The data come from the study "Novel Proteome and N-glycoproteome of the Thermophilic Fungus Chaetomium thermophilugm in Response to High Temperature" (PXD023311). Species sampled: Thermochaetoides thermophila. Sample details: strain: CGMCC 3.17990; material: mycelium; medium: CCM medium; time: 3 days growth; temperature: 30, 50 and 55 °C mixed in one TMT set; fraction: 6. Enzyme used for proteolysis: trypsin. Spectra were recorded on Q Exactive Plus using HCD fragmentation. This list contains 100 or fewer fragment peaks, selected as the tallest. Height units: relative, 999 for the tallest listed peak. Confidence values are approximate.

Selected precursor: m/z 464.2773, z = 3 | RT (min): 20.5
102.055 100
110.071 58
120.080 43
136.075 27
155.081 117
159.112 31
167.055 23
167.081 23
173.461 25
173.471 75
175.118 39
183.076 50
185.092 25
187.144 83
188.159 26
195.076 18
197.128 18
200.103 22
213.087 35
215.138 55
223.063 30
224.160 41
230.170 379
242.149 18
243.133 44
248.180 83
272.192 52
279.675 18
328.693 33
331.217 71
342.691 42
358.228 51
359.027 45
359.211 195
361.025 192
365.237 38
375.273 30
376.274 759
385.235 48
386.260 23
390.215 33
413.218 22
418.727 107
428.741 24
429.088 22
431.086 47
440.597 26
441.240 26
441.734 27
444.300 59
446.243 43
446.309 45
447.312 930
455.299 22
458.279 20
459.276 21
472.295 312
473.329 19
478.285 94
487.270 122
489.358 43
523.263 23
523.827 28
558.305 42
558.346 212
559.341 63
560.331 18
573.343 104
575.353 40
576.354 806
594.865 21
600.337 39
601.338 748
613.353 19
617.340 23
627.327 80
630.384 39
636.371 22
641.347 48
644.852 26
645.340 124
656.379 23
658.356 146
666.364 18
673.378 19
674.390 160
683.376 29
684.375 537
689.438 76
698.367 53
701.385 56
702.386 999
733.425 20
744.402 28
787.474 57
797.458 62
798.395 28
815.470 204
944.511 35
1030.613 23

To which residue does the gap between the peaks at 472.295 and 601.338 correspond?
Delta = 129.043; match: glutamate (E) (residue mass 129.043).

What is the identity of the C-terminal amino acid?
Lysine (K).

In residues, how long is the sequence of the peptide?
The peptide is 8 residues long.

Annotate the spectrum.
* 376.27 = y1
* 447.31 = y2
* 224.16 = y2++
* 576.35 = y3
* 689.44 = y4
* 359.21 = b1
* 472.30 = b2
* 601.34 = b3
* 702.39 = b4
* 815.47 = b5
* 944.51 = b6
* 558.35 = y3-H2O
* 279.68 = y3-H2O++
* 684.38 = b4-H2O
* 797.46 = b5-H2O
* 331.22 = a1
* 444.30 = a2
* 573.34 = a3
* 674.39 = a4
* 787.47 = a5
* 187.14 = internal TL-CO
* 197.13 = internal TL-H2O
* 215.14 = internal TL
* 243.13 = internal LE
* 102.06 = imm. E
* 230.17 = cleaved tag

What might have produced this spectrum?
(+229.16)-ELETLEAK(+229.16) (prob. 0.99)

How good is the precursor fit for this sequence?
Referenced to the computed m/z of 464.2780, the error is -1.5 ppm.

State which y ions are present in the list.
y1, y2, y3 and y4.

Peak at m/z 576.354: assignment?
m/z: 576.354 | Ion: y3 | Description: the last 3 residues (EAK), charge 1+

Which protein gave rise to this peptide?
Adenylosuccinate synthetase (CTHT_0026290, G0S6I0, Chaetomium thermophilum), residues 81 to 88.